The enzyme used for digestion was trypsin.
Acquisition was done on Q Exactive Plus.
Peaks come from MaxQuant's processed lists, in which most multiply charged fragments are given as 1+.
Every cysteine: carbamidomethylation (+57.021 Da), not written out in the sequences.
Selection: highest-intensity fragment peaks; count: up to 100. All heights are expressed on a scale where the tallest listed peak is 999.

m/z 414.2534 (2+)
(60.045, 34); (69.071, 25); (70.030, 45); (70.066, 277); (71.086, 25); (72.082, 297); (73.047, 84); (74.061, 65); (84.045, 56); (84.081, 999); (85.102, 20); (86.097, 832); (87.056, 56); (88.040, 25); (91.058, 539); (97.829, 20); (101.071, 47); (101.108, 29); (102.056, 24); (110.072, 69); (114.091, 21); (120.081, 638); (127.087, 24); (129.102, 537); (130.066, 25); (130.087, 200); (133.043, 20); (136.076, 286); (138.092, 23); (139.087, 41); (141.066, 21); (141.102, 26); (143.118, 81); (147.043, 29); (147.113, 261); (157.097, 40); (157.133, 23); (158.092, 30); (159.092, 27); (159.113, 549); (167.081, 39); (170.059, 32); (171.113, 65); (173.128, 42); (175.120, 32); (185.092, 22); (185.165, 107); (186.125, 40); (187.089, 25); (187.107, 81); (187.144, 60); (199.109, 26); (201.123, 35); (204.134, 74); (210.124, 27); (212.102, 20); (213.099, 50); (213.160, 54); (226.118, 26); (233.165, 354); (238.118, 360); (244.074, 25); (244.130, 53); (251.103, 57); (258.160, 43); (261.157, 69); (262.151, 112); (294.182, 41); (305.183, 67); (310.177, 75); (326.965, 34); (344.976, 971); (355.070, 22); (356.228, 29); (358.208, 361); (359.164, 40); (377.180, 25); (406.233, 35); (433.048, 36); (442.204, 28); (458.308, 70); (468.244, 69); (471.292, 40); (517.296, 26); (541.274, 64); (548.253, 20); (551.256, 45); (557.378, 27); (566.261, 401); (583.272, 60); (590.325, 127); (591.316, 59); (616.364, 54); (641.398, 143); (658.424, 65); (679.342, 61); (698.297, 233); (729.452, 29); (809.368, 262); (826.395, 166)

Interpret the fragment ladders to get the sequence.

At charge 2+, a precursor m/z of 414.2534 gives a neutral mass of 826.492 Da.

y ladder (C-terminus first), start = water + proton (19.018):
y1 147.113: +128.095 = K
y2 261.157: +114.044 = N
y3 358.208: +97.051 = P
y4 471.292: +113.084 = L/I
y6 641.398: +170.106 = a mass that would fit A + V, or G + L/I
Taking the last y ion from MH+ leaves 186.10 = a mass that would fit S + V

Stepping through the b ions from the N-terminus, beginning from a proton (1.007):
b2 187.107: +186.100 = a mass that would fit S + V
b3 244.130: +57.023 = G

Across the two ladders, b 244.130 to the complement of y 471.292: 113.08 = L/I

Partial sequence: (186.100 Da)GLLPNK. L stands for leucine or isoleucine, which have the same mass.

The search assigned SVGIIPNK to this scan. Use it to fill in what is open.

Gap 186.100 -> SV (186.100)
Calculated mass 826.491 Da; observed 826.492 Da.

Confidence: confident
Explained peaks: y1+ = 147.113; y2+ = 261.157; y3+ = 358.208; y4+ = 471.292; y6+ = 641.398; b2+ = 187.107; b3+ = 244.130; y1-H2O+ = 129.102; y1-NH3+ = 130.087; b3-H2O+ = 226.118; a1+ = 60.045; a2+ = 159.113; immonium P = 70.066; immonium V = 72.082; immonium K-NH3 = 84.081; immonium L/I = 86.097; immonium N = 87.056; immonium K = 101.108